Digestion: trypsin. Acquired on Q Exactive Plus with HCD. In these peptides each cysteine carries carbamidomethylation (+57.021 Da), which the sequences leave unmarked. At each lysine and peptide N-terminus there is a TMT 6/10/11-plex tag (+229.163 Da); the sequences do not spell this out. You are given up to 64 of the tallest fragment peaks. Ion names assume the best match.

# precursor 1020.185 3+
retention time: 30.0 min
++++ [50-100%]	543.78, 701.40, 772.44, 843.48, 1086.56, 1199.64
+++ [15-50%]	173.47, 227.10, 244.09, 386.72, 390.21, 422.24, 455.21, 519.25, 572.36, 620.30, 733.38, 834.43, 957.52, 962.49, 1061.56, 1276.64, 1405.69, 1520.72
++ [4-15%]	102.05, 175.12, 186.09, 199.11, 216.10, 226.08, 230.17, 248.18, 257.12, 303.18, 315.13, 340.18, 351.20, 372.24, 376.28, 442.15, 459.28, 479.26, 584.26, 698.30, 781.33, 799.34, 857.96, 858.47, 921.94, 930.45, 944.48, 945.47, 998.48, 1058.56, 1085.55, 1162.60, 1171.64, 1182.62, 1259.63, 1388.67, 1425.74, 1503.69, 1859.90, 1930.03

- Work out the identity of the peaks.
  y1 at 175.12 | y2 at 303.18 | y3 at 390.21 | y4 at 519.25 | y5 at 620.30 | y6 at 733.38 | y7 at 834.43 | y8 at 962.49 | y9 at 1061.56 | y10 at 1162.60 | y11 at 1276.64 | y12 at 1405.69 | y13 at 1520.72 | y16 at 1859.90 | y16²⁺ at 930.45 | b2 at 372.24 | b3 at 459.28 | b4 at 572.36 | b5 at 701.40 | b6 at 772.44 | b7 at 843.48 | b8 at 957.52 | b9 at 1086.56 | b10 at 1199.64 | b12 at 1425.74 | y8-H2O at 944.48 | y8-NH3 at 945.47 | y11-NH3 at 1259.63 | y12-NH3 at 1388.67 | y13-NH3 at 1503.69 | y16-NH3²⁺ at 921.94 | b10-NH3 at 1182.62 | a9 at 1058.56 | a10 at 1171.64 | int. AN at 186.09 | int. PE-CO at 199.11 | int. NT at 216.10 | int. NE-H2O at 226.08 | int. PE at 227.10 | int. NE at 244.09 | int. AAN at 257.12 | int. ANE at 315.13 | int. ELP at 340.18 | int. PEID at 455.21 | int. PEIDE at 584.26 | int. PEIDEN at 698.30 | E immonium at 102.05 | whole tag at 230.17

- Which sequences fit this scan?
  {"AASIEAANELPEIDENTVQTLTESQR": 0.99}

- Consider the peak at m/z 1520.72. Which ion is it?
  That peak, m/z 1520.72, is y13: the last 13 residues (DENTVQTLTESQR), charge 1+.

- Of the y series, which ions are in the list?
  y1, y2, y3, y4, y5, y6, y7, y8, y9, y10, y11, y12, y13 and y16.

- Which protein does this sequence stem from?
  Mitochondrial import receptor subunit-like protein (CTHT_0062880, G0SE88, Chaetomium thermophilum), residues 102 to 127.

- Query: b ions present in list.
  b2, b3, b4, b5, b6, b7, b8, b9, b10 and b12.